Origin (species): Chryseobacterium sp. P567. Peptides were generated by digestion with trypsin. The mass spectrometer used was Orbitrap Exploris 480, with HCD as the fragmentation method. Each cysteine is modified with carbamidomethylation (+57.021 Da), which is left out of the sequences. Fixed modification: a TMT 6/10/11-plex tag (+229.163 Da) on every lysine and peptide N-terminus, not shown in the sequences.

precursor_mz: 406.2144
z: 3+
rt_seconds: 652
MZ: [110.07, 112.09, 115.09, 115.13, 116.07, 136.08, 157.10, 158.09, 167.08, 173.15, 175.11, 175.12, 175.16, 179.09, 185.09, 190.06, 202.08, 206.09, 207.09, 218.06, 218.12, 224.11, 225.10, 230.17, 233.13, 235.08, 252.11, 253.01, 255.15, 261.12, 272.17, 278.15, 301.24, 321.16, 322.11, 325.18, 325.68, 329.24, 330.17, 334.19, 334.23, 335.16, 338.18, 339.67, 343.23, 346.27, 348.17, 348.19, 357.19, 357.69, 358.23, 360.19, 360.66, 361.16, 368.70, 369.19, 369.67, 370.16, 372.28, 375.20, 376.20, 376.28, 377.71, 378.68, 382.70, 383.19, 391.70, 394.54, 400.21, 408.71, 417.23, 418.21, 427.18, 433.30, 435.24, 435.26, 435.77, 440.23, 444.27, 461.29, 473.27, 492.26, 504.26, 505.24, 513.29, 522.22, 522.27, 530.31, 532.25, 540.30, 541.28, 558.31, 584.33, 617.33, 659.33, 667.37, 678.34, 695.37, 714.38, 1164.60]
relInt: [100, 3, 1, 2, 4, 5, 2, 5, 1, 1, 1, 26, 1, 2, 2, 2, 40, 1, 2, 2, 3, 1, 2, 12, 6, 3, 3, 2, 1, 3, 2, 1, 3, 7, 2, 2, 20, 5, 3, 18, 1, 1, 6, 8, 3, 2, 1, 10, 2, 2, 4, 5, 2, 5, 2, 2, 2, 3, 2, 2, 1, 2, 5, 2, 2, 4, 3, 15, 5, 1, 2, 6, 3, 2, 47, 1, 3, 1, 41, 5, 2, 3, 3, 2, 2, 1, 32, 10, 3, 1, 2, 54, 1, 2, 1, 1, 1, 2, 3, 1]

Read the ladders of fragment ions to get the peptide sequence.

Precursor record: m/z 406.2144 | charge 3+ | neutral mass 1215.621 Da.

The y-ion series, read from the C-terminus, with a start of 19.018 (water plus a proton):
y1 175.12: +156.10 = R
y2 338.18: +163.06 = Y
y3 435.24: +97.06 = P
y4 522.27: +87.03 = S
y5 659.33: +137.06 = H
MH+ - last y ion: 557.30 = a gap (residues unknown)

b series, reading in from the N-terminus, initial value a proton (1.007):
b1 329.24: +328.23 = V with the terminal +229.16
b2 444.27: +115.03 = D
b3 558.31: +114.04 = N
b4 695.37: +137.06 = H

With a calculated mass of 1215.620 Da, VDNHSPYR is the matched peptide.

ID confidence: almost certain
Labelled peaks: 110.07 = imm. H, 558.31 = b3+, 435.24 = y3+, 444.27 = b2+, 522.27 = y4+, 175.12 = y1+, 230.17 = whole tag, 530.31 = a3+, 348.19 = b4++, 339.67 = b4-NH3++, 321.16 = y2-NH3+, 338.18 = y2+, 418.21 = y3-NH3+, 233.13 = PY-CO internal, 400.21 = p-H2O+++, 329.24 = b1+, 158.09 = y1-NH3+, 136.08 = imm. Y, 383.19 = b5-NH3++, 218.12 = y3++, 252.11 = NH internal, 301.24 = a1+, 112.09 = imm. R-NH3, 261.12 = PY internal, 330.17 = y5++, 391.70 = b5++, 504.26 = y4-H2O+, 417.23 = y3-H2O+, 505.24 = y4-NH3+, 157.10 = SP-CO internal, 225.10 = HS internal, 378.68 = y6-NH3++, 382.70 = b5-H2O++, 207.09 = HS-H2O internal, 541.28 = b3-NH3+, 185.09 = SP internal, 695.37 = b4+, 540.30 = b3-H2O+, 678.34 = b4-NH3+, 667.37 = a4+, 659.33 = y5+, 167.08 = SP-H2O internal, 440.23 = b6++, 224.11 = NH-CO internal